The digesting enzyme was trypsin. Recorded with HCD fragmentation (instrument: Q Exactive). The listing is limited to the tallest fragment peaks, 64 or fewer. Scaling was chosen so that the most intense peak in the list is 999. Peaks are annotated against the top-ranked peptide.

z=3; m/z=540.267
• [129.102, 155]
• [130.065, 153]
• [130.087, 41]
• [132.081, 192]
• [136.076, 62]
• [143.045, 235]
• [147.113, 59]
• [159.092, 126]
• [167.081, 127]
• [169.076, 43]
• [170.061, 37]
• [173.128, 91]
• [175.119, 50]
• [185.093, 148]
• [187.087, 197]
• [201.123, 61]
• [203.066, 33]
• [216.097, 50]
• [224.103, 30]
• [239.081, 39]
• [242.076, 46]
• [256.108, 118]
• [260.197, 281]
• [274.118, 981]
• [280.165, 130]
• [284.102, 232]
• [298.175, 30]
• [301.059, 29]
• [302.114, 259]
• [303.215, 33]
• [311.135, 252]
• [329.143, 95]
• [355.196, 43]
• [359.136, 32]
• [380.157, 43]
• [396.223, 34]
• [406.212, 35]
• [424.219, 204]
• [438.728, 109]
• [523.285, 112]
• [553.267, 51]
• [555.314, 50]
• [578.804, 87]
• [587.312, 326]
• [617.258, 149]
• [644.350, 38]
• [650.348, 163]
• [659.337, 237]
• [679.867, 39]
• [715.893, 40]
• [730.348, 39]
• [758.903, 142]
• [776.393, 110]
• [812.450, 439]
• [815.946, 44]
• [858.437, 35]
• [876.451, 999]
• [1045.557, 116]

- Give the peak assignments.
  {"147.113": "y1", "260.197": "y2", "650.348": "y5", "876.451": "y7", "438.728": "y7^2+", "587.312": "y10^2+", "659.337": "y12^2+", "302.114": "b2", "359.136": "b3", "129.102": "y1-18", "130.087": "y1-17", "812.450": "y7-64", "858.437": "y7-18", "555.314": "y10-64^2+", "578.804": "y10-17^2+", "284.102": "b2-18", "274.118": "a2", "167.081": "internal-SP-18", "173.128": "internal-SI-28", "185.093": "internal-SP", "201.123": "internal-SI", "280.165": "internal-PSI-18", "298.175": "internal-PSI", "329.143": "internal-GSPS", "355.196": "internal-PEK", "617.258": "internal-PEKM[Oxidation]D", "730.348": "internal-PEKM[Oxidation]DL", "159.092": "imm(W)"}

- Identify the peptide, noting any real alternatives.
  DWGSPSIPEKM[Oxidation]DLK 0.99